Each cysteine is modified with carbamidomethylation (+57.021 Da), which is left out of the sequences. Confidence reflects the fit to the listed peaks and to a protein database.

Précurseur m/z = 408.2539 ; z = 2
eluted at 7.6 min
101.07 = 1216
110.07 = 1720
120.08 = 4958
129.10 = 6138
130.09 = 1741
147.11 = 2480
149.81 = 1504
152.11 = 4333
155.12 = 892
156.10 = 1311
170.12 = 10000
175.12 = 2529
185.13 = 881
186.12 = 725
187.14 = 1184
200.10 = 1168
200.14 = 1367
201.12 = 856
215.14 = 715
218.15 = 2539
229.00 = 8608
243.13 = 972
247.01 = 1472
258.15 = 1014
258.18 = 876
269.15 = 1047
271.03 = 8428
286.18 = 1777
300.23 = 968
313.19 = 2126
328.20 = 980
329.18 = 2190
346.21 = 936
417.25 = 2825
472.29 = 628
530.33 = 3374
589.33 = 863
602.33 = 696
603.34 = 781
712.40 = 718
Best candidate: AK[+86.0368]LAQAK
Probability correct: 90%
Mods: hydroxyisobutyrylation on K2; Elemental formula: C36H66N10O11; Monoisotopic mass: 814.4913 Da; Precursor error: +2.4 ppm; Matched intensity: 36%; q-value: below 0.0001; Protein match: Isocitrate dehydrogenase [NADP] cytoplasmic (Idh1, O88844); Residues: 407-413; Species: Mus musculus; Measured neutral mass: 814.493 Da; Residues whose order the peaks leave open: A1-K2
Annotated peaks:
y(1): 147.11
y(2): 218.15
y(3): 346.21
y(4): 417.25
y(5): 530.33
b(2): 286.18
y(1)-H2O: 129.10
y(1)-NH3: 130.09
y(2)-H2O: 200.14
y(2)-NH3: 201.12
y(3)-H2O: 328.20
y(3)-NH3: 329.18
b(2)-NH3: 269.15
a(2): 258.18
int. LAQ: 313.19
immonium Q: 101.07

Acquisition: The sample under study is from Mus musculus. The protein sample was treated with trypsin for digestion. The peptide ions were fragmented by HCD; the mass spectrometer was Q Exactive Plus.